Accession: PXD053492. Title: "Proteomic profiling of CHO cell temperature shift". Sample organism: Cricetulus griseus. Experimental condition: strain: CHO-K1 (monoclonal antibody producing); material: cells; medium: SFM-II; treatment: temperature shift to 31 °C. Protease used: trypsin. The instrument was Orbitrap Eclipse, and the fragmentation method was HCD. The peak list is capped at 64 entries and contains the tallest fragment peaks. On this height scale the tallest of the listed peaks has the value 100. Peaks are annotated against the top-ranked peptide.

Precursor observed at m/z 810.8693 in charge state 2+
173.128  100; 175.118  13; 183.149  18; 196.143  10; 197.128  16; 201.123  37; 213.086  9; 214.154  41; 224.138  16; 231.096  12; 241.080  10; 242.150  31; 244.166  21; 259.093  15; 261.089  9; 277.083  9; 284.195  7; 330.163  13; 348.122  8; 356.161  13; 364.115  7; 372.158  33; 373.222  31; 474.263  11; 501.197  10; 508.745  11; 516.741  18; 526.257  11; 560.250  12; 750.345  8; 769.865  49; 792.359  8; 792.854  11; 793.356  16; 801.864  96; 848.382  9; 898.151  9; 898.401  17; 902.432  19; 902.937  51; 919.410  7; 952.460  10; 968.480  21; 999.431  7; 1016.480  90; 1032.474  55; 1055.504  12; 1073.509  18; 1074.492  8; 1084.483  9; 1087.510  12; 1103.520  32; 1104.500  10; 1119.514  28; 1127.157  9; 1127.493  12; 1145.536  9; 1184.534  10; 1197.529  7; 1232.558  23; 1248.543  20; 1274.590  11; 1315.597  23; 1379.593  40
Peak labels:
precursor-H2O 2+: 801.864
y9: 1016.480
a2: 214.154
y12: 1379.593
b3-NH3: 372.158
y10: 1103.520
y3: 373.222
b2: 242.150
y11: 1232.558
y12-CH4SO: 1315.597
b11: 1248.543
b2-H2O: 224.138
y1: 175.118
y9 2+: 508.745
y4: 474.263
b4-NH3: 501.197
y7: 848.382
M(+15.99)ES internal: 364.115
Candidate peptides:
1) QLM(+15.99)ESPANEMTPTR [uncertain]
2) QLMESPANEM(+15.99)TPTR [outside chance]
The fragments leave the site open.
Measured neutral mass: 1619.724 Da